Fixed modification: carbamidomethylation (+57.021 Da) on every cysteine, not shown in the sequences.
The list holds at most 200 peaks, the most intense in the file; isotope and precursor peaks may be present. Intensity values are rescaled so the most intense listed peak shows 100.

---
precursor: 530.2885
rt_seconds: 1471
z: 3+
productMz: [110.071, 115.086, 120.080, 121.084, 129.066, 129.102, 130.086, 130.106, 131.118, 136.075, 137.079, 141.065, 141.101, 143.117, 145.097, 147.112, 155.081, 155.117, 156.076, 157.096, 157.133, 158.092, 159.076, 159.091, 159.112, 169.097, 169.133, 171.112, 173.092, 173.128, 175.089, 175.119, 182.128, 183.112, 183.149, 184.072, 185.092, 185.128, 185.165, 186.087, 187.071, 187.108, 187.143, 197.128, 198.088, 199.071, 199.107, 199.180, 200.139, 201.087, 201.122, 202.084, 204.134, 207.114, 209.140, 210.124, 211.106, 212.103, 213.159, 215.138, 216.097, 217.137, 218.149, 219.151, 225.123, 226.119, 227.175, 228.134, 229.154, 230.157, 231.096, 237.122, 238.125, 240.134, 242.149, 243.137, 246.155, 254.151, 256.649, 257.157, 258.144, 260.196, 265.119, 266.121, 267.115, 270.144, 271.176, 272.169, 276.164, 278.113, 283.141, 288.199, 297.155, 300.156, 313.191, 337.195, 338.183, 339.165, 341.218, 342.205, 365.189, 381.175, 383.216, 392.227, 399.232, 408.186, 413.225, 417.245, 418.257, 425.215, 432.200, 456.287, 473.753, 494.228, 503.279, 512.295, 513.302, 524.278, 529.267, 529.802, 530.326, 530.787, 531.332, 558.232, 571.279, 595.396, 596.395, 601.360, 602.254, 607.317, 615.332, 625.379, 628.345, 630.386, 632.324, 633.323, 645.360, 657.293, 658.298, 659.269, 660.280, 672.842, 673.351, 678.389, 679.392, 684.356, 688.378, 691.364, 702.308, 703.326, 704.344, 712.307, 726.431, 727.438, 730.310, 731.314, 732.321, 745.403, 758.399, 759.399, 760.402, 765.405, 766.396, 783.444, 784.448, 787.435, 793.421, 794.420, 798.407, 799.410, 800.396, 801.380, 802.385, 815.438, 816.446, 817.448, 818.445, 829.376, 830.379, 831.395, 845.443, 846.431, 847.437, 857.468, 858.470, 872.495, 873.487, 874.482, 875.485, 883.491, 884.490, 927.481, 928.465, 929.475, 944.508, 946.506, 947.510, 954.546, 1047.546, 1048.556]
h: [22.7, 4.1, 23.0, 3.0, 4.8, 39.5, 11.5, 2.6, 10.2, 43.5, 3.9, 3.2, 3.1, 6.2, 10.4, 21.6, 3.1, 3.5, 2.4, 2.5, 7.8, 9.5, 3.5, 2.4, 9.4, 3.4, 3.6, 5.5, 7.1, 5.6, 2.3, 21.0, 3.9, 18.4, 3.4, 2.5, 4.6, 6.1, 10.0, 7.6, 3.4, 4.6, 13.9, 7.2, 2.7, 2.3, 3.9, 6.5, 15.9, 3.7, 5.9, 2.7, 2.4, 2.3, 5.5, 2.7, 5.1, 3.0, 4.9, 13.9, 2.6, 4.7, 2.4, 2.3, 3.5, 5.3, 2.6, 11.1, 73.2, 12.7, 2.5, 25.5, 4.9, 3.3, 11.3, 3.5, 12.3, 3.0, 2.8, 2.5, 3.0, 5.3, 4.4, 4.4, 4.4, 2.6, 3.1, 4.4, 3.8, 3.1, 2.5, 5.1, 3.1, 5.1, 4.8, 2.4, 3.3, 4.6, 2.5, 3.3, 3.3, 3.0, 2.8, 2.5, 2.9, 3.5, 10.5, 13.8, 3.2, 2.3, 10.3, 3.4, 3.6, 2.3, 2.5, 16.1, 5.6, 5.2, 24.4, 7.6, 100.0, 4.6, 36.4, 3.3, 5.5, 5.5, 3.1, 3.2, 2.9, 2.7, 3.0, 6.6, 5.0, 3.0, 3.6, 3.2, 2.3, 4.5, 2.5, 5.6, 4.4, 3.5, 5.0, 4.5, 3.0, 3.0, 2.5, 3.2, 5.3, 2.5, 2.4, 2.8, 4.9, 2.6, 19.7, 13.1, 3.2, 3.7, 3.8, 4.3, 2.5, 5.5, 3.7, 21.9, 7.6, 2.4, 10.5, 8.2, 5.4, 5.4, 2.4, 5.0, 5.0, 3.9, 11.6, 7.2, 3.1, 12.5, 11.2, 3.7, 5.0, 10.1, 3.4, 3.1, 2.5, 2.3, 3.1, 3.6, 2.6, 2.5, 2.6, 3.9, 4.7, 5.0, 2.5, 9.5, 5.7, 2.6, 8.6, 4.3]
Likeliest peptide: QVQSVTYGTIVHTR
Confidence in the match: 0.99
Formula: C69H113N21O22 | Calculated monoisotopic mass: 1587.8369 Da | Error: +4.3 ppm | Share of listed intensity explained: 20% | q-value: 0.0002
Ion assignments: 175.119 = y1; 276.164 = y2; 413.225 = y3; 207.114 = y3++; 512.295 = y4; 256.649 = y4++; 625.379 = y5; 313.191 = y5++; 726.431 = y6; 783.444 = y7; 392.227 = y7++; 946.506 = y8; 473.753 = y8++; 1047.546 = y9; 524.278 = y9++; 228.134 = b2; 158.092 = y1-NH3; 383.216 = y7-H2O++; 929.475 = y8-NH3; 672.842 = y12-NH3++; 210.124 = b2-H2O; 211.106 = b2-NH3; 338.183 = b3-H2O; 339.165 = b3-NH3; 425.215 = b4-H2O; 200.139 = a2; 110.071 = H immonium; 136.075 = Y immonium; 137.079 = Y immonium iso1; 513.302 = y4 iso1; 727.438 = y6 iso1; 784.448 = y7 iso1; 947.510 = y8 iso1; 1048.556 = y9 iso1

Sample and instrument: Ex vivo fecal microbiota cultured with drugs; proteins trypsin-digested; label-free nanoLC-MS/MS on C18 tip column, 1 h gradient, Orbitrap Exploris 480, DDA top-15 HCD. Recorded for this sample: organism: human gut metagenome; material: feces (ex vivo cultured gut microbiota). The protein sample was treated with trypsin for digestion. Fragment spectra were generated by HCD and measured on Orbitrap Exploris 480.